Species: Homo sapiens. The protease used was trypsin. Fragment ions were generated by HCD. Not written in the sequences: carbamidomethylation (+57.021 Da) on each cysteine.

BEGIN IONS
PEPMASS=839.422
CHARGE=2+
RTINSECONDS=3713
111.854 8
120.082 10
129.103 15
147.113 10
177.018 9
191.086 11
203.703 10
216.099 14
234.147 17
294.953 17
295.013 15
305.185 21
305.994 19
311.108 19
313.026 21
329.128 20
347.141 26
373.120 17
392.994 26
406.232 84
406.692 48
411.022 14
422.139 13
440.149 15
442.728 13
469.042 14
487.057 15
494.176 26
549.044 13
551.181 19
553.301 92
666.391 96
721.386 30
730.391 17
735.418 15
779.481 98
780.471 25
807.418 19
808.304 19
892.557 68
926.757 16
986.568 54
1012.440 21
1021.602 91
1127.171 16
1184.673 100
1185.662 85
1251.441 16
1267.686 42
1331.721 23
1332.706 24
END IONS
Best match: MSQM(ox)YEIILFTASK (0.99)
Mods: oxidation on M4; Calculated mass: 1676.8154 Da; Bond coverage: 12 of 13; Species: Homo sapiens; Precursor neutral mass: 1676.829 Da
Peak annotations:
- y1, 147.113
- y2, 234.147
- y3, 305.185
- y4, 406.232
- y5, 553.301
- y6, 666.391
- y7, 779.481
- y8, 892.557
- y9, 1021.602
- y10, 1184.673
- y11, 1331.721
- y12²⁺, 730.391
- b3, 347.141
- b4, 494.176
- b8, 1012.440
- y1-H2O, 129.103
- y12-H2O²⁺, 721.386
- b3-H2O, 329.128
- a2, 191.086
- p-CH4SO²⁺, 807.418
- internal SQ, 216.099
- internal M(ox)Y, 311.108
- internal M(ox)YE-H2O, 422.139
- internal M(ox)YE, 440.149
- imm F, 120.082